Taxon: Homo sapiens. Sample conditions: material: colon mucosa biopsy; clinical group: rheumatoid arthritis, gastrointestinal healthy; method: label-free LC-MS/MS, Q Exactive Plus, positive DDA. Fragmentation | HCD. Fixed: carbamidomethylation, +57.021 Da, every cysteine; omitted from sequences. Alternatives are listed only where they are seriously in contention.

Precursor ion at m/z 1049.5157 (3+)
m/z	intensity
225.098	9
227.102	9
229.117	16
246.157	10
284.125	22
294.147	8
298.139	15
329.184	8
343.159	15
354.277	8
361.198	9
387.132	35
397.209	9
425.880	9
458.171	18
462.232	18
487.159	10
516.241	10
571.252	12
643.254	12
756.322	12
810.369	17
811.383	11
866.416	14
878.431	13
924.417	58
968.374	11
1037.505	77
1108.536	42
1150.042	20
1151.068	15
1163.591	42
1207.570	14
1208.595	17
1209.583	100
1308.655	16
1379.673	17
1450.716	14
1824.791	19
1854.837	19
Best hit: LDNFPTNLHPMSQLSAAVTALNSESNFAR at M+1 (65%); alternatively LDNFPTN(+0.98)LHPMSQLSAAVTALNSESNFAR (15%); alternatively LDNFPTNLHPMSQ(+0.98)LSAAVTALNSESNFAR (10%)
Species: Homo sapiens
Matched peaks for the leading candidate: b2 (229.117), y2 (246.157), b3 (343.159), y7 (810.369), y8 (924.417), y9 (1037.505), y10 (1108.536), y22-H2O++ (1163.591), y11 (1209.583), y12 (1308.655), y13 (1379.673), y14 (1450.716)